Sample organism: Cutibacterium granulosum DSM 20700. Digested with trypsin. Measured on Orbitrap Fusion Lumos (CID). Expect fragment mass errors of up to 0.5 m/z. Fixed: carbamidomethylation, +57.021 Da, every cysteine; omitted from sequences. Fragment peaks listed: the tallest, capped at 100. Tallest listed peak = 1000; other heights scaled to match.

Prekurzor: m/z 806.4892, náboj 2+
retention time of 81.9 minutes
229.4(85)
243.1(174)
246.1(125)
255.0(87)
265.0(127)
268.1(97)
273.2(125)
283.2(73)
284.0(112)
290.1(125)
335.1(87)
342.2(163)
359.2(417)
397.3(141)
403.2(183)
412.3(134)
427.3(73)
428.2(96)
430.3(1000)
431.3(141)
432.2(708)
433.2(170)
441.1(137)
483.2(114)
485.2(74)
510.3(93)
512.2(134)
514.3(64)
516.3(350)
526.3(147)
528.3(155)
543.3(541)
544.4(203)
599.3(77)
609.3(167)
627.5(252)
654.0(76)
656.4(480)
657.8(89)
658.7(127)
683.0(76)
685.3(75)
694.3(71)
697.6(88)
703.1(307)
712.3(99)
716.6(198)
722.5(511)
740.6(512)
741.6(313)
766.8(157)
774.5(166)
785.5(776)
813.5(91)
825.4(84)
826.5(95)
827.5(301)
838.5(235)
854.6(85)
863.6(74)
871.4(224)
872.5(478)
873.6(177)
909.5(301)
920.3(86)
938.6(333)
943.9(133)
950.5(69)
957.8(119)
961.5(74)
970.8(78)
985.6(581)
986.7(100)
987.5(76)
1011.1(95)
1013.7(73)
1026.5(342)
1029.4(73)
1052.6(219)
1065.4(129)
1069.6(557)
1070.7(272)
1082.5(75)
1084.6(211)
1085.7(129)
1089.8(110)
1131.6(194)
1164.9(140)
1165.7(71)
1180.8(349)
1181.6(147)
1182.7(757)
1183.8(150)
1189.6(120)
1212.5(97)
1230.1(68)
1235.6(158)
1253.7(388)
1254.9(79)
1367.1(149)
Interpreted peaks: y2 at 246.1 | b3-H2O at 268.1 | y3-NH3 at 342.2 | y3 at 359.2 | b4-H2O at 397.3 | y4-H2O at 412.3 | y4 at 430.3 | y4 isotope at 431.3 | b5-H2O at 510.3 | b5 at 528.3 | y5 at 543.3 | y5 isotope at 544.4 | b6-H2O at 609.3 | y6 at 656.4 | b7 at 740.6 | b7 isotope at 741.6 | y7 at 785.5 | b8 at 827.5 | y8 at 872.5 | y8 isotope at 873.6 | y9 at 985.6 | y9 isotope at 986.7 | b10 at 1069.6 | b10 isotope at 1070.7 | y10 at 1084.6 | y10 isotope at 1085.7 | b11 at 1182.7 | b11 isotope at 1183.8 | b12 at 1253.7 | b12 isotope at 1254.9
Peptide: SVVELVISEIIALAR (99%)
Chemical formula: C73H130N18O22; Precursor error: +1.9 ppm; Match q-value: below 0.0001; Protein match: D-3-phosphoglycerate dehydrogenase (H641_02103, U1FE84); Protein's organism: Cutibacterium granulosum; Neutral mass: 1610.964 Da